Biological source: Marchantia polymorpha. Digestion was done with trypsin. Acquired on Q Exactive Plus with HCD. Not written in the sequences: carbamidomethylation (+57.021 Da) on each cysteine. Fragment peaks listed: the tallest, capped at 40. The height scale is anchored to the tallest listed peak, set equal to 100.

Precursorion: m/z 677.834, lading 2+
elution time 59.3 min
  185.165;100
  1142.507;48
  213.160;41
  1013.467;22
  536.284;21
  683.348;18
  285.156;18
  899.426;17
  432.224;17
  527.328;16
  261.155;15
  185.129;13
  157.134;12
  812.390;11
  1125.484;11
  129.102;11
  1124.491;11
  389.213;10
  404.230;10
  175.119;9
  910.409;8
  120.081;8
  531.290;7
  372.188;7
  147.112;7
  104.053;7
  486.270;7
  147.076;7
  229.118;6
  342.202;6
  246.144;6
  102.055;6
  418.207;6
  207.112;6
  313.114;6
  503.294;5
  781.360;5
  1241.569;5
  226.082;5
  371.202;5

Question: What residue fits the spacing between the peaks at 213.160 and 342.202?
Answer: Observed difference: 129.042. Matching residue: glutamate (E). Residue mass: 129.043.

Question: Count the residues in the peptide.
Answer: Residues: 11.

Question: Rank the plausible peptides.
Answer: LVENSEFFQNK (0.99)

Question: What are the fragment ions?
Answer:
147.112 y1
261.155 y2
389.213 y3
536.284 y4
683.348 y5
812.390 y6
899.426 y7
1013.467 y8
1142.507 y9
1241.569 y10
213.160 b2
342.202 b3
129.102 y1-H2O
371.202 y3-H2O
372.188 y3-NH3
1124.491 y9-H2O
1125.484 y9-NH3
185.165 a2
229.118 int. VE
102.055 Imm-E
120.081 Imm-F

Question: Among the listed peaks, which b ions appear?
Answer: b2 and b3.

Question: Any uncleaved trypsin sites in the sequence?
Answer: None present.